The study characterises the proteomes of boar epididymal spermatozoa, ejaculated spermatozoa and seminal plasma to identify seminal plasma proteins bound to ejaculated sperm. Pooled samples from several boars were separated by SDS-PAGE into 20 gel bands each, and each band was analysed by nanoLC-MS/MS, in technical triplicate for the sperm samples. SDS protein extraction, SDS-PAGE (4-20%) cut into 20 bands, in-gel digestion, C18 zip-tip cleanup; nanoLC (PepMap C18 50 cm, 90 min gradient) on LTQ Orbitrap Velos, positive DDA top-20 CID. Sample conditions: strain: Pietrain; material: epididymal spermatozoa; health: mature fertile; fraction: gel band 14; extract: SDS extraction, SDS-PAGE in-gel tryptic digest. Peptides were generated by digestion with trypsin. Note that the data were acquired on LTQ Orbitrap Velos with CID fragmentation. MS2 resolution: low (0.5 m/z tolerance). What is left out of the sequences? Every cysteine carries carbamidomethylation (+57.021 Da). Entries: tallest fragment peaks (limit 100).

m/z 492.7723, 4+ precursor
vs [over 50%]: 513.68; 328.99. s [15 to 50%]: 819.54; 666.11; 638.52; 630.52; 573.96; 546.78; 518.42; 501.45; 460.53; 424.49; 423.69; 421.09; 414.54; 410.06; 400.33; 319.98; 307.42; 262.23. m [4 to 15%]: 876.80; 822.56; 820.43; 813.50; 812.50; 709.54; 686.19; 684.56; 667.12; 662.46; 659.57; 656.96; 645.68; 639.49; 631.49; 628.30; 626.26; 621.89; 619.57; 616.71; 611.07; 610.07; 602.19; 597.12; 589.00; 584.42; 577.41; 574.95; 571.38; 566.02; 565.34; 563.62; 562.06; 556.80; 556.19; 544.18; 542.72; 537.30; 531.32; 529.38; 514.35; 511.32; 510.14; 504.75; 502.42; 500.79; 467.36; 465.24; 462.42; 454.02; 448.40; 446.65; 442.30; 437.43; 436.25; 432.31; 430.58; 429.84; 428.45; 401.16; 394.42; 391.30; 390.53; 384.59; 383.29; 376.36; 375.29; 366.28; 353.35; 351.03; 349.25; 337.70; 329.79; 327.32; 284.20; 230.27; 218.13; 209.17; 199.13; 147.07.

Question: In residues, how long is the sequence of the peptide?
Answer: Its length is 18 residues.

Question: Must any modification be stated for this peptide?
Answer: No modifications to list.

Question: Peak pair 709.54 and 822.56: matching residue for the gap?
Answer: Measured gap 113.02 versus residue mass 113.08: a match to leucine or isoleucine (L/I).

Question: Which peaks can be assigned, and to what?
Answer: y1 at 147.07 | y2 at 218.13 | y6^2 or b2 at 319.98 | b3 at 448.40 | y5 at 501.45 | b9^2 at 510.14 | b14^3 at 513.68 | y11^2 at 562.06 | b10^2 at 573.96 | b5-18 or b16^3 at 584.42 | y12^2 at 619.57 | b11^2 at 630.52 | y6 at 638.52 | y6 iso1 at 639.49 | b12^2 at 666.11 | y7 at 709.54 | b15^2 at 819.54 | y8 at 822.56

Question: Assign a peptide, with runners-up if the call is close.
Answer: {"YRKGPEDTAQLAHAVLAK": "very high, 99%"}

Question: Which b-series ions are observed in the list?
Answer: b3, b9, b10, b11, b12, b14 and b15.